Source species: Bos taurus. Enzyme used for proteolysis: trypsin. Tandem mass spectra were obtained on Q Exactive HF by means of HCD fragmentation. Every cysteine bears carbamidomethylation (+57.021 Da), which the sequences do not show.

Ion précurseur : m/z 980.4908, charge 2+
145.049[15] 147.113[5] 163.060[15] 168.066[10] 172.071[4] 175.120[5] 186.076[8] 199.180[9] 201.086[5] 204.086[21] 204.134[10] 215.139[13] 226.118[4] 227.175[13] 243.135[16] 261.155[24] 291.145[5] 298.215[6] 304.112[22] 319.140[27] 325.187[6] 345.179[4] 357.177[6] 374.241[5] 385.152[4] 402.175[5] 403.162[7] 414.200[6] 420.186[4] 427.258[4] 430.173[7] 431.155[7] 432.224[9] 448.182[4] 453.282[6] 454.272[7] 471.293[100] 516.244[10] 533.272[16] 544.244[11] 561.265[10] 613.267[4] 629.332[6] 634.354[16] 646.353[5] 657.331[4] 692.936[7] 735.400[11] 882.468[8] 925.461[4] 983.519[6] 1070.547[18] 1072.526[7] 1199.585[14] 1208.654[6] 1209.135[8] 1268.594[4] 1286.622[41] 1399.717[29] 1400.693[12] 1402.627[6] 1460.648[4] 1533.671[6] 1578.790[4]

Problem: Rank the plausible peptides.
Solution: IENGFLSESTFTYPLNK
Certainty: 0.99
Other possibilities: nothing close

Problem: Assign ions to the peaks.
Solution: 147.113 is y1 | 172.071 is NG internal | 215.139 is a2 | 243.135 is b2 | 261.155 is y2 | 304.112 is SES internal | 319.140 is NGF internal | 325.187 is PLN internal | 357.177 is b3 | 374.241 is y3 | 414.200 is b4 | 432.224 is NGFL internal | 448.182 is ENGF internal | 453.282 is y4-H2O | 454.272 is y4-NH3 | 471.293 is y4 | 533.272 is a5 | 544.244 is b5-NH3 | 561.265 is b5 | 634.354 is y5 | 657.331 is b6-NH3 | 735.400 is y6 | 882.468 is y7 | 983.519 is y8 | 1070.547 is y9 | 1199.585 is y10 | 1268.594 is y11-H2O | 1286.622 is y11 | 1399.717 is y12

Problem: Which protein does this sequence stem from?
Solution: Complement factor H (CFH, Q28085), residues 453 to 469.